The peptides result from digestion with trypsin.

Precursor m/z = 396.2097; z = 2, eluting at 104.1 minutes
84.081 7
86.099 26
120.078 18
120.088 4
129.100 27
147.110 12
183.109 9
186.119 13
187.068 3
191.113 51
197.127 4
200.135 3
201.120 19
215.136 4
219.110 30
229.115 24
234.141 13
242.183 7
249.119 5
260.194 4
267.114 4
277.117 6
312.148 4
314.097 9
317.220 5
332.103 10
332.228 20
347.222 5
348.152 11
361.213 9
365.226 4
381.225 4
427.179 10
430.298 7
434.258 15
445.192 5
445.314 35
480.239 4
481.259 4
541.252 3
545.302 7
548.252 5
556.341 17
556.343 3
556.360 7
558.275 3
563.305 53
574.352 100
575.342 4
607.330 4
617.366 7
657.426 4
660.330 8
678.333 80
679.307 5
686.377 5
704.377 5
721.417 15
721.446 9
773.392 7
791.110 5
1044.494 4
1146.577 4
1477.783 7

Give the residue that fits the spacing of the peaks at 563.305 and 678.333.
The gap equals 115.028 and corresponds to aspartate (D), which has a residue mass of 115.027.

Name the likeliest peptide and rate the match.
LDESLKS
Probability: 0.99

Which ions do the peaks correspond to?
234.141: y2; 347.222: y3; 434.258: y4; 563.305: y5; 678.333: y6; 229.115: b2; 445.192: b4; 558.275: b5; 686.377: b6; 545.302: y5-H2O; 660.330: y6-H2O; 427.179: b4-H2O; 201.120: a2; 84.081: Imm-K-NH3; 86.099: Imm-L/I